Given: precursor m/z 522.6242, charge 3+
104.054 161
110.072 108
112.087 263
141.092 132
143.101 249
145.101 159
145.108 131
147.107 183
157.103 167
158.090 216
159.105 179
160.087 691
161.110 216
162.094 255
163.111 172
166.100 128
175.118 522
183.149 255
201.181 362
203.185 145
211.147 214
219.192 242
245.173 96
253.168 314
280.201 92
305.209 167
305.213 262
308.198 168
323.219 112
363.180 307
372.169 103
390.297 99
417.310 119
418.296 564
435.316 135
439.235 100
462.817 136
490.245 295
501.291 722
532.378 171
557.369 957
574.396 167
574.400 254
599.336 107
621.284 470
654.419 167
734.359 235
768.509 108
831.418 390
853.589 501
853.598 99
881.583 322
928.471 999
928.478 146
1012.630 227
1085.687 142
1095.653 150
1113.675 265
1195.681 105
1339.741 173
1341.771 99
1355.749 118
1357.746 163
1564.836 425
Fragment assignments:
104.054  Imm-M
112.087  Imm-R-NH3
158.090  y(1)-NH3
175.118  y(1)
305.213  whole tag
308.198  internal-PPI
390.297  a(1)
418.296  b(1)
439.235  internal-PPIM
490.245  y(4)-CH4SO
501.291  parent-CH4SO³⁺
557.369  b(2)-NH3
574.396  b(2)
621.284  y(5)-CH4SO
654.419  b(3)-NH3
768.509  b(4)
831.418  y(7)-CH4SO
853.589  a(5)
881.583  b(5)
928.471  y(8)-CH4SO
1012.630  b(6)
1095.653  b(7)-H2O
1113.675  b(7)
Candidates, best first: {"(+304.21)-LRPPIMTM(+15.99)MR": "60%", "(+304.21)-LRPPIMTMM(+15.99)R": "35%", "(+304.21)-LRPPIM(+15.99)TMMR": "5%"}
Positional isomers that this scan does not fully resolve.
From protein: Lanosterol 14-alpha demethylase (Cyp51a1, Q8K0C4) | Location: 373-382 | Neutral mass: 1564.851 Da

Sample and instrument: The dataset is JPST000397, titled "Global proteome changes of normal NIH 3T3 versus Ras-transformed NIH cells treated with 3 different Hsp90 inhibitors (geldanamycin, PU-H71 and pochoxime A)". The sample was taken from Mus musculus. Peptides were produced with trypsin as the protease. Mass spectrometer used: TripleTOF 5600.